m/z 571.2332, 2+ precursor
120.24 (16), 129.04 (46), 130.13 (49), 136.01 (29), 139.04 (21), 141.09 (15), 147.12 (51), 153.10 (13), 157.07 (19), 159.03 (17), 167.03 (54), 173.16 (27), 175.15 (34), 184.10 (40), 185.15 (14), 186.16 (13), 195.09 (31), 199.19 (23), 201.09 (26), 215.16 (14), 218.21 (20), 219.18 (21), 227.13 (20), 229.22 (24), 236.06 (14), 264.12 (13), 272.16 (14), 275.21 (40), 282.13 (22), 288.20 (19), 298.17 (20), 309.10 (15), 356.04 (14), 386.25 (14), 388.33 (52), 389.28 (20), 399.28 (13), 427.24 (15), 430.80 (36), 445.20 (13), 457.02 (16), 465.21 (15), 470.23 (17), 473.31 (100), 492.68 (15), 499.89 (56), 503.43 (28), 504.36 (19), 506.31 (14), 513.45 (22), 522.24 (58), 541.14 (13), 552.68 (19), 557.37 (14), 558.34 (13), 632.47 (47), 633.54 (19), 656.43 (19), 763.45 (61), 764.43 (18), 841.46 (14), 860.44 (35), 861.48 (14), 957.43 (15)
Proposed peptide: NS(+79.97)PMEDLGAK 0.99
PTMs: phosphorylation on S2
Molecular formula: C43H73N12O20PS
Monoisotopic mass: 1140.4522 Da
Taxon: Mus musculus
Matched peaks: 130.13 y1-NH3, 147.12 y1, 184.10 b2-H3PO4, 218.21 y2, 264.12 b2-H2O, 275.21 y3, 282.13 b2, 388.33 y4, 389.28 y4 isotope, 430.80 y8++, 503.43 y5, 522.24 p-H3PO4++, 632.47 y6, 633.54 y6 isotope, 763.45 y7, 764.43 y7 isotope, 860.44 y8, 861.48 y8 isotope

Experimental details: Sample species: Mus musculus. The measurements were made on Orbitrap Fusion Lumos. Fragments were measured at unit resolution, so match them within 0.5 m/z.